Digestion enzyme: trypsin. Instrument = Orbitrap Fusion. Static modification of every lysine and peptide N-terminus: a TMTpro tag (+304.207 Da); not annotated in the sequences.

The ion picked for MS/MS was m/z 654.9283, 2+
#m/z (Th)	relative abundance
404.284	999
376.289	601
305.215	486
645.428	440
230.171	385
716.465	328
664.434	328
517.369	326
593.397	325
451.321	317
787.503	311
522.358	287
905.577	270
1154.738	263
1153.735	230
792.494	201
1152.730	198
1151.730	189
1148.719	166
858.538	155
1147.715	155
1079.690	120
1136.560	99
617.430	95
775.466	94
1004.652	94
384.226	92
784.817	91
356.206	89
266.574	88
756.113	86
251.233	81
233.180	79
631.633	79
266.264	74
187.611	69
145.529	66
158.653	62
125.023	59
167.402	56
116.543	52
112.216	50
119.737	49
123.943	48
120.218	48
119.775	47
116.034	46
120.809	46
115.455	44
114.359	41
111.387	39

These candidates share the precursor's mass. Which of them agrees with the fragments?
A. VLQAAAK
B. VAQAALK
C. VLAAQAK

A, VLQAAAK. b and y ion matches: 12 for A, 4 for B and 8 for C.

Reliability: 99%
Fragment annotation: 404.28: b1 | 376.29: a1 | 305.22: cleaved tag | 645.43: b3 | 716.47: b4 | 664.43: y4 | 517.37: b2 | 593.40: y3 | 451.32: y1 | 787.50: b5 | 522.36: y2 | 905.58: y6 | 792.49: y5 | 858.54: b6 | 617.43: a3 | 775.47: y5-NH3 | 384.23: internal-LQAA